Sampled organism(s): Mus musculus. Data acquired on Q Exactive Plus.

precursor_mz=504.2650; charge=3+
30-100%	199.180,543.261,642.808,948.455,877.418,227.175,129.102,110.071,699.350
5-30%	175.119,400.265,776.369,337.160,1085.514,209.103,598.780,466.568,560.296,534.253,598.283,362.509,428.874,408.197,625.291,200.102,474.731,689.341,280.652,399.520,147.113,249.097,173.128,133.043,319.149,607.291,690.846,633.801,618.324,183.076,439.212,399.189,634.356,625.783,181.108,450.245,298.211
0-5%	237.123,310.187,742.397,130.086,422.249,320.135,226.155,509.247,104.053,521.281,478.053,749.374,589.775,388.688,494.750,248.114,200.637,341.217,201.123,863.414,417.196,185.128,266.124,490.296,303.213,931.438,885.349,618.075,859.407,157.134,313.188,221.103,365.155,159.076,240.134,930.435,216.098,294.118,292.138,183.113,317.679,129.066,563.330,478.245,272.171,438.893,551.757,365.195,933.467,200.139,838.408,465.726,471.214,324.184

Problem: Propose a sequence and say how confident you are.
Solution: LLAQHATSEC[+57.0215]PKR
Estimated confidence: very high, 99%
Alternatives: none

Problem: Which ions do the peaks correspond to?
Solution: 199.180: a(2), 543.261: y(9) 2+, 642.808: y(11) 2+, 948.455: y(8), 877.418: y(7), 227.175: b(2), 110.071: immonium H, 699.350: y(12) 2+, 175.119: y(1), 400.265: y(3), 776.369: y(6), 337.160: internal AQH, 1085.514: y(9), 209.103: internal HA, 598.780: y(10)-NH3 2+, 466.568: y(12) 3+, 560.296: y(4), 534.253: y(9)-H2O 2+, 598.283: y(10)-H2O 2+, 428.874: y(11) 3+, 408.197: internal AQHA, 200.102: internal AQ, 474.731: y(8) 2+, 689.341: y(5), 280.652: y(4) 2+, 133.043: immonium C(cam), 607.291: y(10) 2+, 633.801: y(11)-H2O 2+, 439.212: y(7) 2+, 181.108: internal HA-CO, 450.245: internal LAQH, 298.211: b(3), 226.155: internal PK, 388.688: y(6) 2+, 200.637: y(3) 2+, 185.128: internal LA, 266.124: internal QH, 303.213: y(2), 859.407: y(7)-H2O, 157.134: internal LA-CO, 313.188: internal LAQ, 563.330: b(5), 465.726: y(8)-H2O 2+